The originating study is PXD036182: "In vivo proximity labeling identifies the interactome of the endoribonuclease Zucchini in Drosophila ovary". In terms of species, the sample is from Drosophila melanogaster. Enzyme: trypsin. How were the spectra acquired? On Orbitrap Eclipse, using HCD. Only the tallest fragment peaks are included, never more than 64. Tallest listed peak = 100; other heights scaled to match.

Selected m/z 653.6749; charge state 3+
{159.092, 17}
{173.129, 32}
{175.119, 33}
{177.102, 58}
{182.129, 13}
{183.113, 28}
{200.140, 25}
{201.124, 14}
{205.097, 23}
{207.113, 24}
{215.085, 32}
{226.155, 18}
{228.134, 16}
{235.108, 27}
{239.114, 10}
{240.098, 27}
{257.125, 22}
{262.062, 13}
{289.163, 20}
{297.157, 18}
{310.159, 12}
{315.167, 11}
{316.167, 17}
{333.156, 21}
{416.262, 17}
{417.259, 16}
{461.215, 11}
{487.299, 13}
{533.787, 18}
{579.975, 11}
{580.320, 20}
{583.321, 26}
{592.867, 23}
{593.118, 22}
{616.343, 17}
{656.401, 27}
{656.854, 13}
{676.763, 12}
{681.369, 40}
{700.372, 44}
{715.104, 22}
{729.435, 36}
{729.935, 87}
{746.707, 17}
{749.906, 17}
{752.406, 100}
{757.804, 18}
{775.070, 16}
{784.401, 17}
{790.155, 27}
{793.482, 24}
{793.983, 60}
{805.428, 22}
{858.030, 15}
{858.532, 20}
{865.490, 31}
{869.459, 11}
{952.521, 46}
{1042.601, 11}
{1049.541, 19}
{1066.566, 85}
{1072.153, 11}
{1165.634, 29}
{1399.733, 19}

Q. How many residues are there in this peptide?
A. 18 residues long.

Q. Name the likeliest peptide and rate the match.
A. GFQQVSFVNSIATYKGGR
ID confidence: confident
Other contenders: none found

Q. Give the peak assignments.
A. 752.406 y7, 1066.566 y10, 177.102 a2, 952.521 y9, 700.372 y13++, 681.369 y6, 175.119 y1, 173.129 int(SI-CO), 865.490 y8, 1165.634 y11, 183.113 int(SI-H2O), 235.108 int(SF), 583.321 y11++, 200.140 int(QV-CO), 207.113 int(SF-CO), 205.097 b2, 257.125 int(QQ), 805.428 y15-NH3++, 333.156 b3, 580.320 y5, 289.163 y3, 1399.733 y13, 1049.541 y10-NH3, 533.787 y10++, 297.157 int(QVS-H2O), 749.906 y14++, 417.259 y4, 228.134 int(QV), 201.124 int(SI), 656.854 y12++, 869.459 y16-NH3++, 315.167 int(QVS), 461.215 b4

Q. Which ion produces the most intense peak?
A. You are looking at y7 at m/z 752.406, which corresponds to the last 7 residues (ATYKGGR), charge 1+.